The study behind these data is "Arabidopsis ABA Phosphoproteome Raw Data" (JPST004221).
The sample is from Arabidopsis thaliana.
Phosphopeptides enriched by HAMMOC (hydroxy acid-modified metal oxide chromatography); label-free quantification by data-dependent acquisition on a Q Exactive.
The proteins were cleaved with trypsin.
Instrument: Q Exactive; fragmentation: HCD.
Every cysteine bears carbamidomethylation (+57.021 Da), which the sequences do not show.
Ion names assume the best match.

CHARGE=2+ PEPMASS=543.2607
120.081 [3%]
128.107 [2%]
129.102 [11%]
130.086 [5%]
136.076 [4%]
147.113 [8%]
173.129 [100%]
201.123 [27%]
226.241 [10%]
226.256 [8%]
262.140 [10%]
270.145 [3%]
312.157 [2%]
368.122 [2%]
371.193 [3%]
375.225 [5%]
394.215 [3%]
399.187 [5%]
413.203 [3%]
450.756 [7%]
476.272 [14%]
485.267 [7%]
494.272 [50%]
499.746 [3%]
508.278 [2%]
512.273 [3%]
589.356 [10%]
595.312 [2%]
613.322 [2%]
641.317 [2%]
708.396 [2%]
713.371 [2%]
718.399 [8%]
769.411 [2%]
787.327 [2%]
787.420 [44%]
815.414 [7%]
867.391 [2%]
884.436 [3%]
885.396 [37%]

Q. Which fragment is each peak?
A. 173.129 (a2); 494.272 (precursor-H3PO4^2+); 787.420 (y7-H3PO4); 885.396 (y7); 201.123 (b2); 476.272 (y4); 129.102 (y1-H2O); 589.356 (y5); 262.140 (y2); 147.113 (y1); 718.399 (y6); 450.756 (y8-H3PO4^2+); 375.225 (y3); 399.187 (b4-H3PO4); 130.086 (y1-NH3); 394.215 (y7-H3PO4^2+); 270.145 (b3-H3PO4); 499.746 (y8^2+); 512.273 (b5-H3PO4); 867.391 (y7-H2O); 368.122 (b3); 613.322 (b6-H3PO4)

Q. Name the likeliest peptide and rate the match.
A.
#1 SIS[+79.9663]ELTLDK [secure]